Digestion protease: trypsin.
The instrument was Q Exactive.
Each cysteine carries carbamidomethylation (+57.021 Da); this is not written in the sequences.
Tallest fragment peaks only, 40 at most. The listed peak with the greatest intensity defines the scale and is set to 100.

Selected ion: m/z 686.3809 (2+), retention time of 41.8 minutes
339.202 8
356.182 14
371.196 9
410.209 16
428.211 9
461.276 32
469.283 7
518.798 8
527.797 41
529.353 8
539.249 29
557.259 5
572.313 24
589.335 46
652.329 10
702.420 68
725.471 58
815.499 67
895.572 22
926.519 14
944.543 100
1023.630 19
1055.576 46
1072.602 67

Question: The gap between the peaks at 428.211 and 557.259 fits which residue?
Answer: Difference 129.048, in line with glutamate (E) (residue mass 129.043).

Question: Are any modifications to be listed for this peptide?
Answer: None to report.

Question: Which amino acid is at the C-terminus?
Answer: K = lysine.

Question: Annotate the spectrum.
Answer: 461.276 y(4); 589.335 y(5) +Q; 702.420 y(6) +I; 815.499 y(7) +L; 944.543 y(8) +E; 1072.602 y(9) +Q; 428.211 b(4); 557.259 b(5) +E; 572.313 y(5)-NH3; 926.519 y(8)-H2O; 1055.576 y(9)-NH3; 527.797 y(9)-H2O++; 410.209 b(4)-H2O; 539.249 b(5)-H2O; 652.329 b(6)-H2O; 371.196 internal-IQE

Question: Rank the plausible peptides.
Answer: EGIQELIQNLSK - 0.99

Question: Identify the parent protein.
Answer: Mitochondrial proton/calcium exchanger protein (LETM2, F4IBH5), residues 692 to 703 (shared; other genes: 4).

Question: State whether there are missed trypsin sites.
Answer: None were missed.

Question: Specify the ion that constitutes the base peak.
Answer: Ion: y(8). m/z: 944.543. Corresponds to the last 8 residues (ELIQNLSK), charge 1+.